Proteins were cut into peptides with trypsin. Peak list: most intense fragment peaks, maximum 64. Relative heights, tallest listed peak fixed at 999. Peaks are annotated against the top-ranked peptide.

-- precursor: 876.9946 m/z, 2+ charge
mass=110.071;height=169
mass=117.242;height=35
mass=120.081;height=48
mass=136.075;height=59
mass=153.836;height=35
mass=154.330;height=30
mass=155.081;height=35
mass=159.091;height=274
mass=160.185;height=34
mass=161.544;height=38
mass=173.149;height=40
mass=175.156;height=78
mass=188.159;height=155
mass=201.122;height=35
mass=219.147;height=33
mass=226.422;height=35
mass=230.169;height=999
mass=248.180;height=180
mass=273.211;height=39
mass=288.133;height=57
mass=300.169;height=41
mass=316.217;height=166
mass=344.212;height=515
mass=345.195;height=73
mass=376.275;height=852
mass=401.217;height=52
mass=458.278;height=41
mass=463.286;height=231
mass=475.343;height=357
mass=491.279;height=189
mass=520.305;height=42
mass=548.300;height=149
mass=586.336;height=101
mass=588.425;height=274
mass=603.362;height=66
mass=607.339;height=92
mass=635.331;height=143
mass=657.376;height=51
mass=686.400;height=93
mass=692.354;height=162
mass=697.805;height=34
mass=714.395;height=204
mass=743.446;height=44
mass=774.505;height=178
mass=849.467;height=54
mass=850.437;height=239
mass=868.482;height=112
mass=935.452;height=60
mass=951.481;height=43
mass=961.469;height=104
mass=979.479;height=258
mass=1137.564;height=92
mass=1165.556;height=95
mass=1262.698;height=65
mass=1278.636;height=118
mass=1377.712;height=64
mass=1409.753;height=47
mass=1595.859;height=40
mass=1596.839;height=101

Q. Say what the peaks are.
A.
y1+	376.275
y2+	475.343
y3+	588.425
y4+	774.505
y9+	1262.698
b1+	344.212
b2+	491.279
b3+	548.300
b4+	635.331
b5+	692.354
b7+	979.479
b8+	1165.556
b9+	1278.636
b10+	1377.712
b7-H2O+	961.469
a1+	316.217
a2+	463.286
a3+	520.305
a4+	607.339
a7+	951.481
a8+	1137.564
parent-NH3++	868.482
int(WT)	288.133
int(WL)	300.169
int(TWL)	401.217
imm(F)	120.081
imm(W)	159.091
intact tag	230.169

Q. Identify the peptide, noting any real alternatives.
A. {"(tmt)-NFGSGWTWLVK(tmt)": "very strong"}

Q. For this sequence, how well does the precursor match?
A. m/z calculated: 876.9955. Resulting error: -1.0 ppm.

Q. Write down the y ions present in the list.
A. y1, y2, y3, y4 and y9.

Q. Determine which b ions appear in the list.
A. b1, b2, b3, b4, b5, b7, b8, b9 and b10.